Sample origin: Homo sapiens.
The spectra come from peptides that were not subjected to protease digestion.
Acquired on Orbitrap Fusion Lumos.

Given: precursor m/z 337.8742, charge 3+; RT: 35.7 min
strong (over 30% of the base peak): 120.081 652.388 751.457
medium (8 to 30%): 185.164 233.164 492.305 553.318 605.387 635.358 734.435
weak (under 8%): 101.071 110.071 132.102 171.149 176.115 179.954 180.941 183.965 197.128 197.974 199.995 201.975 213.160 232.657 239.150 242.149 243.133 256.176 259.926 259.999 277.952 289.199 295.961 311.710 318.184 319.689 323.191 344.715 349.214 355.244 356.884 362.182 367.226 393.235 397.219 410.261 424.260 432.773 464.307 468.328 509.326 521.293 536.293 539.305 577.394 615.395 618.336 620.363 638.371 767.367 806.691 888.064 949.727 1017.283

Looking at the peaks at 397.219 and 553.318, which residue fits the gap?
The step is 156.099; arginine (R) has residue mass 156.101 and matches it.

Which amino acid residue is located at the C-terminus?
L/I, leucine or isoleucine.

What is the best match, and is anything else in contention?
1. FLVVRHQL: very strong

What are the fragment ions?
132.102 y1 +L | 397.219 y3 +HQ | 553.318 y4 +R | 652.388 y5 +V | 751.457 y6 +V | 432.773 y7++ +L | 615.395 b5 | 242.149 y2-H2O | 243.133 y2-NH3 | 536.293 y4-NH3 | 635.358 y5-NH3 | 318.184 y5-NH3++ | 424.260 y7-NH3++ | 233.164 a2 | 185.164 LV-CO internal | 213.160 LV internal | 256.176 VR internal | 355.244 VVR internal | 393.235 VRH internal | 468.328 LVVR internal | 492.305 VVRH internal | 521.293 VRHQ internal | 101.071 immonium Q | 110.071 immonium H | 120.081 immonium F

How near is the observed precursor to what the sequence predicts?
Since the calculated m/z is 337.8748, the error works out to -1.7 ppm.

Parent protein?
Cytochrome c oxidase subunit 7C, mitochondrial (COX7C, P15954), residues 53 to 60.

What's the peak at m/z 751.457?
Peak m/z 751.457 -> y6: the last 6 residues (VVRHQL), charge 1+.